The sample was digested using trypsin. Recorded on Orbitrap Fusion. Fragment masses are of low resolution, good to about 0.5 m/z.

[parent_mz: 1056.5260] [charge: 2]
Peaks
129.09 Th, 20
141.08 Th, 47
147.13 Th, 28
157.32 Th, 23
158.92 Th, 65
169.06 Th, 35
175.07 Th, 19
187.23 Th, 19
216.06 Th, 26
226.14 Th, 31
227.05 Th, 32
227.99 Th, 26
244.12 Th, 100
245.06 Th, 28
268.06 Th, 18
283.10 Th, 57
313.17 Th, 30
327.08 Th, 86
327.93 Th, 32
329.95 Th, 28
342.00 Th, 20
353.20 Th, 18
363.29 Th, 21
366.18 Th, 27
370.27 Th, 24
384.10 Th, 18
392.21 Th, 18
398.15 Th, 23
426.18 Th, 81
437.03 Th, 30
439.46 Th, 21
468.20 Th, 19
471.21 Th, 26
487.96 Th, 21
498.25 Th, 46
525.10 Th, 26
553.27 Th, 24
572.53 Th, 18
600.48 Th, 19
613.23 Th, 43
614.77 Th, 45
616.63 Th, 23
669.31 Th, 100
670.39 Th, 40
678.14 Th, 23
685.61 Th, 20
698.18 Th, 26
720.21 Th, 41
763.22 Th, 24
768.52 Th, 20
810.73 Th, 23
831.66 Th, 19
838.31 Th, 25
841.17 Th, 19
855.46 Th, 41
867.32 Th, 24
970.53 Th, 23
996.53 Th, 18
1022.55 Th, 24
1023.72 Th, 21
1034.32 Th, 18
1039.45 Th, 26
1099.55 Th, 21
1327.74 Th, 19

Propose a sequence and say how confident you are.
* TGEPANSQDLETTVPTQVPK	99%

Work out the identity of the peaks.
y6	669.31
y2	244.12
b2	158.92
b2-H2O	141.08
y6 isotope	670.39
y2-H2O	226.14
y1	147.13
y4	471.21
b6-NH3	553.27
y9	970.53
y10	1099.55
y1-H2O	129.09
y7	768.52
y12	1327.74

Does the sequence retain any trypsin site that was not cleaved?
No site was missed.

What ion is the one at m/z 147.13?
At m/z 147.13 the ion is y1, which denotes the last residue (K), charge 1+.

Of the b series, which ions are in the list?
b2.